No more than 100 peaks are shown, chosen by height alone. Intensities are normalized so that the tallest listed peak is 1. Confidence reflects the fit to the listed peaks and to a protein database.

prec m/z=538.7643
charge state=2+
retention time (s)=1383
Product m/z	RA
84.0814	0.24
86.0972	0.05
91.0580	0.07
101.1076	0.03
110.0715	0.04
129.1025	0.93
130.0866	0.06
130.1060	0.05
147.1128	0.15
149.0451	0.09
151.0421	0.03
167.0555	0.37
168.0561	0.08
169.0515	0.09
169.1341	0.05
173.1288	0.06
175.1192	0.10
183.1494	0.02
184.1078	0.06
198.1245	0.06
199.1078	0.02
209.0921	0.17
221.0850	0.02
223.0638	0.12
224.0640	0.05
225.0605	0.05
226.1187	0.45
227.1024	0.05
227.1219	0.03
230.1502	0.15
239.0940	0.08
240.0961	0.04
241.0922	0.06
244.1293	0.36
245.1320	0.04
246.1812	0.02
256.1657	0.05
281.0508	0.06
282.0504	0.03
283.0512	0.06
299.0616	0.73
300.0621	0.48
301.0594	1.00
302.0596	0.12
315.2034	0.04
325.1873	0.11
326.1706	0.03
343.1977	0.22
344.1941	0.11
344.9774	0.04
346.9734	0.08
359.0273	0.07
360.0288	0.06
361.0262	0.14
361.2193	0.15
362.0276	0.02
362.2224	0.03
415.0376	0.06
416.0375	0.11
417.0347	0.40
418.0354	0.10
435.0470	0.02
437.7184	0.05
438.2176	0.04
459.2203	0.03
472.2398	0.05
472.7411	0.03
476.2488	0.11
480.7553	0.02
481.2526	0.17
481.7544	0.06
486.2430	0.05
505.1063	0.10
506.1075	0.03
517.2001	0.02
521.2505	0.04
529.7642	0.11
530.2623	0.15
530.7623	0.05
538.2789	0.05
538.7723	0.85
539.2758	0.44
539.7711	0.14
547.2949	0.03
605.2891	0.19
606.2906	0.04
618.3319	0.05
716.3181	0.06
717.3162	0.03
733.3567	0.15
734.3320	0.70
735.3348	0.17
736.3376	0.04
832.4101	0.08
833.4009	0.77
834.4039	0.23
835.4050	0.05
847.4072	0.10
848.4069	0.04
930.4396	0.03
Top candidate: DKVEEN[+0.9840]SVR, confident
Mods: deamidation on N6
Mass error: -0.5 ppm
Intensity explained: 35%
Bonds covered: 7 of 8
Protein match: PHD finger protein 3 (PHF3, Q92576)
Location: 116-124
Taxon: Homo sapiens
Precursor neutral mass: 1075.514 Da
Identified fragments:
833.4009 → y7
734.3320 → y6
226.1187 → b2-H2O
244.1293 → b2
84.0814 → immonium K-NH3
834.4039 → y7 isotope
343.1977 → b3
605.2891 → y5
481.2526 → y8++
735.3348 → y6 isotope
361.2193 → y3
530.2623 → precursor-H2O++ isotope
325.1873 → b3-H2O
529.7642 → precursor-H2O++
344.1941 → y3-NH3
476.2488 → y4
175.1192 → y1
481.7544 → y8++ isotope
227.1024 → b2-NH3
835.4050 → y7 2nd isotope
472.2398 → b4
530.7623 → precursor-H2O++ 2nd isotope
315.2034 → a3
606.2906 → y5 isotope
736.3376 → y6 2nd isotope
245.1320 → b2 isotope
326.1706 → b3-NH3
227.1219 → b2-H2O isotope
101.1076 → immonium K
459.2203 → y4-NH3
362.2224 → y3 isotope

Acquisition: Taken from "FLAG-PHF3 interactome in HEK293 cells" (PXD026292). Biological source: Homo sapiens. Sample details: strain: HEK293T; material: cells (anti-FLAG immunoprecipitate); time: 48 h after transfection. Digestion protease: trypsin. Spectra from Q Exactive, fragmentation method HCD.